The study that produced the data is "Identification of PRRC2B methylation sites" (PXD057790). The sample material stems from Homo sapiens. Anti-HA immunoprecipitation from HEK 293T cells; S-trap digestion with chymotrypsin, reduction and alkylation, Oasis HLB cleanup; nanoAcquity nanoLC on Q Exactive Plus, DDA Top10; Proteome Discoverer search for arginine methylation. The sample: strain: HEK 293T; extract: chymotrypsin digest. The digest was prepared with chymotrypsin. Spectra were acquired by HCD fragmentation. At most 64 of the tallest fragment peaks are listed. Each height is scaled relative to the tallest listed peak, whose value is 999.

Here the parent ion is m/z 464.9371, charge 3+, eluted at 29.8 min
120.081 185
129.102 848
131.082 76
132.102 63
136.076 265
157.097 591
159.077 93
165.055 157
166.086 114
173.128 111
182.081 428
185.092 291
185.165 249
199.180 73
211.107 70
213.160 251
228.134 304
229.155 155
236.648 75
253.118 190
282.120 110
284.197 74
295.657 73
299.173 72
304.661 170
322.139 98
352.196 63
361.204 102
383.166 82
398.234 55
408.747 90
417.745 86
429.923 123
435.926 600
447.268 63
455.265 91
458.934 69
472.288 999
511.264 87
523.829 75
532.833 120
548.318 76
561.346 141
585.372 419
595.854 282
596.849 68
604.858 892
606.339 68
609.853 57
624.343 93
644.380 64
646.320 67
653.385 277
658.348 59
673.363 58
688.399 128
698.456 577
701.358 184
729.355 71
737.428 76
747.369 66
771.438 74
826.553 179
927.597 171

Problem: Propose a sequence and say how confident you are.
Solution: SPSGHTKLLPRSL
How sure: 99%

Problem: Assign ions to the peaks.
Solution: 132.102: y1, 157.097: a2, 185.092: b2, 228.134: y4-NH3(2+), 236.648: y4(2+), 282.120: internal SGH, 383.166: internal SGHT, 435.926: y12(3+), 455.265: y4-NH3, 458.934: precursor-H2O(3+), 472.288: y4, 523.829: y9-H2O(2+), 532.833: y9(2+), 561.346: y10(2+), 585.372: y5, 595.854: y11-H2O(2+), 604.858: y11(2+), 644.380: y12-H2O(2+), 653.385: y12(2+), 698.456: y6, 826.553: y7, 927.597: y8